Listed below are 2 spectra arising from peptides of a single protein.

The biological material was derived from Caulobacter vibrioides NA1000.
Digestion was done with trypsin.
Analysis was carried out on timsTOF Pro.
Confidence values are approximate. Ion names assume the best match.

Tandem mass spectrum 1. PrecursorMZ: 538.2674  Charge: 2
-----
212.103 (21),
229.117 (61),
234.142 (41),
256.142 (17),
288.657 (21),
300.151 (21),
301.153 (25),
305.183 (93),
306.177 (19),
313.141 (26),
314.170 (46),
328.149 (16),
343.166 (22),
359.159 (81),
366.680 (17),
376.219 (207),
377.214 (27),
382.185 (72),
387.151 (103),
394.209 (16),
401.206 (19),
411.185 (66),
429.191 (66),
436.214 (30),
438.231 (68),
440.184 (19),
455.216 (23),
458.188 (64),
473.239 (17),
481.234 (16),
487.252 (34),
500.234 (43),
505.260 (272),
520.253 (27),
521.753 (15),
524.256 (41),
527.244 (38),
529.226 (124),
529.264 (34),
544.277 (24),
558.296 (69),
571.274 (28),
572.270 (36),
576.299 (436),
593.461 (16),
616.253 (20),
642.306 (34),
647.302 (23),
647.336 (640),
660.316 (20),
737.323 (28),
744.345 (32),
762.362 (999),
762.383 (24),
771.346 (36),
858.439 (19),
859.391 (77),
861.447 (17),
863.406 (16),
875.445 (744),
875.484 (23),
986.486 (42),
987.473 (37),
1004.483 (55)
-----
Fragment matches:
y2 +SK 234.142
y3 +A 305.183
y4 +A 376.219
y5 +E 505.260
y6 +A 576.299
y6 2+ 288.657
y7 +A 647.336
y8 +D 762.362
y9 +L 875.445
y9 2+ 438.231
y10 +E 1004.483
b3 +AEL 314.170
b4 +D 429.191
b5 +A 500.234
b6 +A 571.274
b8 +EA 771.346
y5-H2O 487.252
y6-H2O 558.296
y8-H2O 744.345
y10-H2O 986.486
y10-NH3 987.473
b4-H2O 411.185
precursor-H2O 2+ 529.264
int. LD 229.117
int. EAAS 359.159
int. DAAE 387.151
Interpretation: AELDAAEAASK - 0.99

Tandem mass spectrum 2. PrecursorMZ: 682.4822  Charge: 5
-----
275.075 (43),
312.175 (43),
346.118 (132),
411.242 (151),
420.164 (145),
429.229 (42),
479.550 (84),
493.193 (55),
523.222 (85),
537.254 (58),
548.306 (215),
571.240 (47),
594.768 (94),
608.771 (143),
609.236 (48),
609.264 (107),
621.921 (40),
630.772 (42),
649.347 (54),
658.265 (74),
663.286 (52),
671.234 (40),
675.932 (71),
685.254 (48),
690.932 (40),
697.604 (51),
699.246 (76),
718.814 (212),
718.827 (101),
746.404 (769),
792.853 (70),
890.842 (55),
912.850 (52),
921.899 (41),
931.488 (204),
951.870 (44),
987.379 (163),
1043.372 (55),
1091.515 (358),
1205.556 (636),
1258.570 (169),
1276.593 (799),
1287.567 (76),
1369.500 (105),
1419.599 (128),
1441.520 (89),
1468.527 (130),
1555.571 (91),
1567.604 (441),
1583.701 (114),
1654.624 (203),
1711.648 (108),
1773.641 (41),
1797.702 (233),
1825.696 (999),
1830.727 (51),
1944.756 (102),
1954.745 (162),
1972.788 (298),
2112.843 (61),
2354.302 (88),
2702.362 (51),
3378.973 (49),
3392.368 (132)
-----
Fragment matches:
y2 +HR 312.175
y3 +V 411.242
y4 +H 548.306
y5 +T 649.347
y6 +P 746.404
y8 +GQ 931.488
y9 +C[Carbamidomethyl] 1091.515
y10 +N 1205.556
y11 +A 1276.593
y12 2+ +C[Carbamidomethyl] 718.814
y12 3+ 479.550
y13 +F 1583.701
b6 523.222
b11 1043.372
b14 2+ +C[Carbamidomethyl]GH 699.246
b15 +A 1468.527
b16 +V 1567.604
b17 +S 1654.624
b18 +G 1711.648
b19 +N 1825.696
b19 3+ 609.236
b20 +F 1972.788
b20 3+ 658.265
y7-NH3 2+ 429.229
y9-H2O 2+ 537.254
y10-NH3 2+ 594.768
y11-H2O 1258.570
y12-NH3 1419.599
b8-H2O 663.286
b20-H2O 1954.745
a19 1797.702
a20 1944.756
int. C[Carbamidomethyl]AN 346.118
Interpretation: AGAAHDGTC[Carbamidomethyl]SDC[Carbamidomethyl]GHAVSGNFC[Carbamidomethyl]ANC[Carbamidomethyl]GQPTHVHR - 0.99

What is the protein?
Zinc ribbon domain protein (CCNA_02211, A0A0H3CA43).

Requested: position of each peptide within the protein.
AGAAHDGTCSDCGHAVSGNFCANCGQPTHVHR (27-58), AELDAAEAASK (159-169).

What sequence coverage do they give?
Residues covered: 43; residues in the protein: 380; coverage: 11%.